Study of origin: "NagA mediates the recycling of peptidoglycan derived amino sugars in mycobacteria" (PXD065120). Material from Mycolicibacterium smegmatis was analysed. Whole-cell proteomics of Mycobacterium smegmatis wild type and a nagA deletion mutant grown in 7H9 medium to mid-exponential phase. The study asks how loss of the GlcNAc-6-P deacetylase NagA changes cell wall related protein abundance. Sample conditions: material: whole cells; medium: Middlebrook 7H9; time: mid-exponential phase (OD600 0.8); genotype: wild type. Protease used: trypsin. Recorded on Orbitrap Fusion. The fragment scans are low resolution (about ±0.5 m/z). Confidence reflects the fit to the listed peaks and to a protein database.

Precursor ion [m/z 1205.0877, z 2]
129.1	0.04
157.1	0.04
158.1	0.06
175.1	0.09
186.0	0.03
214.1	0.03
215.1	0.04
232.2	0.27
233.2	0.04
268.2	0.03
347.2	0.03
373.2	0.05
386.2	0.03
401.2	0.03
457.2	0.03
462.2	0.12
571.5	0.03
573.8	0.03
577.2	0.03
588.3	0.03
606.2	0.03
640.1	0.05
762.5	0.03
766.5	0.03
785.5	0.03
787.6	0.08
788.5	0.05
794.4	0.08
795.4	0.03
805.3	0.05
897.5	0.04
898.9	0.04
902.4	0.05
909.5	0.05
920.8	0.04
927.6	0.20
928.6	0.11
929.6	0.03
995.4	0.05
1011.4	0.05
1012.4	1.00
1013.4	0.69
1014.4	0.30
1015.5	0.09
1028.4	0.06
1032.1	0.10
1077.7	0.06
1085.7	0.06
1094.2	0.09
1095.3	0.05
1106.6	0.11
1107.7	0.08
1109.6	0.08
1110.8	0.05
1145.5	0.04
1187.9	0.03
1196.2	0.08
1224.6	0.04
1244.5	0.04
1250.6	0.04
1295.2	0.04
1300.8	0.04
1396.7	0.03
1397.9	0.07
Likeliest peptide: LASGQLSHDYIDGKYAIDTGER
Reliability: 0.90
Mods: none
Chemical formula: C104H161N29O37
Mass error: +0.0 ppm
Protein match: Orotate phosphoribosyltransferase (pyrE, I7GB03)
Location: 32-53
Species: Mycolicibacterium smegmatis
Neutral mass: 2408.161 Da
Ion assignments: y4 (462.2); y18-H2O^2 (1032.1); y1 (175.1); y10 (1109.6); precursor-H2O^2 (1196.2); b8 (794.4); y1-NH3 (158.1); y10 isotope (1110.8); b9 (909.5); y11 (1224.6); b12 (1300.8); a8 (766.5); y5 (577.2); b8 isotope (795.4); b5 (457.2)